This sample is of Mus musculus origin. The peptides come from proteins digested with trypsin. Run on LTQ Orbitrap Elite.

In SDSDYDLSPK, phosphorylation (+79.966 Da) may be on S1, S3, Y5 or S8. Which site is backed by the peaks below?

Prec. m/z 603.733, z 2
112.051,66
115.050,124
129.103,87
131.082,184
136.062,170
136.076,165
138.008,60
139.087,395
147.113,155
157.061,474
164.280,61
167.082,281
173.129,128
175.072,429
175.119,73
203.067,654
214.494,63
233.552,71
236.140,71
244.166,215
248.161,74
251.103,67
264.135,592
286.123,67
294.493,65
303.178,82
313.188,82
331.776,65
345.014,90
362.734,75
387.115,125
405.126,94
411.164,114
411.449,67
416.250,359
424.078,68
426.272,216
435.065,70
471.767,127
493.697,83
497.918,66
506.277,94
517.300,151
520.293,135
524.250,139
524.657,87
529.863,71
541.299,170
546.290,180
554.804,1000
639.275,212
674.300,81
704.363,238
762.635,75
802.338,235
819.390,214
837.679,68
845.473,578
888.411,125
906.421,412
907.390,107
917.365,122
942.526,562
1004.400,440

Modification at S8 explains y3 at 411.164, y4 at 524.250 and y5 at 639.275; modification at Y5 does not. Localization to S8 is in line with y4 at 524.250, y5 at 639.275 and y6 at 802.338; localization to S3 is not. The ions b2 at 203.067, y6 at 802.338 and y8 at 1004.400 fit S8 and not S1. So it is S8: SDSDYDLS[Phospho]PK.

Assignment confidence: confident
Interpreted peaks:
| m/z | ion |
|---|---|
| 147.11 | y1 |
| 244.17 | y2 |
| 411.16 | y3 |
| 524.25 | y4 |
| 639.28 | y5 |
| 802.34 | y6 |
| 917.37 | y7 |
| 1004.40 | y8 |
| 203.07 | b2 |
| 405.13 | b4 |
| 129.10 | y1-H2O |
| 313.19 | y3-H3PO4 |
| 426.27 | y4-H3PO4 |
| 541.30 | y5-H3PO4 |
| 704.36 | y6-H3PO4 |
| 819.39 | y7-H3PO4 |
| 906.42 | y8-H3PO4 |
| 493.70 | y8-H2O++ |
| 387.12 | b4-H2O |
| 175.07 | a2 |
| 136.08 | immonium Y |